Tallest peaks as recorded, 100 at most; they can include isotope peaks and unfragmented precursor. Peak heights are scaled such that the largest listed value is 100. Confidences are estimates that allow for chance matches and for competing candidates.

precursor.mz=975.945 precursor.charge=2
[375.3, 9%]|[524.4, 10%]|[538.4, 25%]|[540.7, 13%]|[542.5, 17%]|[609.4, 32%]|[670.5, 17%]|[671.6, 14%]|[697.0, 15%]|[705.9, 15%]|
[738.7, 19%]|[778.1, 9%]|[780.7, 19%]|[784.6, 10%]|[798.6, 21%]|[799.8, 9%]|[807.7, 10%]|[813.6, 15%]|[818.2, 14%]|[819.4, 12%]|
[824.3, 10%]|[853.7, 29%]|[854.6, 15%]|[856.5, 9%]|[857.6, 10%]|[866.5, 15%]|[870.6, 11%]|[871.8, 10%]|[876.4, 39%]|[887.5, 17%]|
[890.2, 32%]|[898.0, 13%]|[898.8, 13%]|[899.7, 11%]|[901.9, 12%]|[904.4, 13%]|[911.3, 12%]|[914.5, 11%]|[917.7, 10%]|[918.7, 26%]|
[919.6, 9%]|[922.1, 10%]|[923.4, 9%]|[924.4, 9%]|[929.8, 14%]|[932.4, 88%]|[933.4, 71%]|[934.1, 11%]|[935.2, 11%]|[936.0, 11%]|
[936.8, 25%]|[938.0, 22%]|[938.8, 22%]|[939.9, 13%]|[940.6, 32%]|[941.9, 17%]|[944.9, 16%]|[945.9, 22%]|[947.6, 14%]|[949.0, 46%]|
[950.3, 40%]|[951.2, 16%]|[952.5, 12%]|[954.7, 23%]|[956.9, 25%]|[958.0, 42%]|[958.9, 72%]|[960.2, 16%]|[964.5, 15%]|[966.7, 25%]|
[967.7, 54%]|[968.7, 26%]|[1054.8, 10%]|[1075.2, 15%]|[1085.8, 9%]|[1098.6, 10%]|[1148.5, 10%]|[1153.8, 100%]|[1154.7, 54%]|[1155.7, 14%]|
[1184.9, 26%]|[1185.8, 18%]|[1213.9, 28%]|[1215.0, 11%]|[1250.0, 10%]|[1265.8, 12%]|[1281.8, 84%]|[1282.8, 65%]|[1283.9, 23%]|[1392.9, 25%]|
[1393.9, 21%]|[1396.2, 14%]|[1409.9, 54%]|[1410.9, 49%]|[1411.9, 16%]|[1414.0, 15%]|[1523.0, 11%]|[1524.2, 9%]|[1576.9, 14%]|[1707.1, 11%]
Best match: EALDIQQWNDEAYEAR
Probability: 0.99
Modifications: none | Formula: C84H123N23O31 | Monoisotopic mass: 1949.8755 Da | Order not shown by the fragments: E1-D4, E14-R16
Fragment ions:
375.3: y3
524.4: b5-18
538.4: y4
542.5: b5
609.4: y5
670.5: b6
738.7: y6
780.7: b7-18
798.6: b7
853.7: y7
854.6: y7 13C
966.7: b8-18
967.7: y8
968.7: y8 13C
1098.6: b9
1153.8: y9
1154.7: y9 13C
1213.9: b10
1215.0: b10 13C
1281.8: y10
1282.8: y10 13C
1409.9: y11
1410.9: y11 13C
1414.0: b12
1523.0: y12
1576.9: b13

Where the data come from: Sample from Selaginella moellendorffii. Sample conditions: run type: fraction series; material: green tissue; extract: native protein extract, size exclusion chromatography; fraction: SEC fraction 12. Digested with trypsin. Spectra were acquired on Orbitrap Fusion Lumos. Low-resolution MS/MS; allow 0.5 m/z on fragment masses.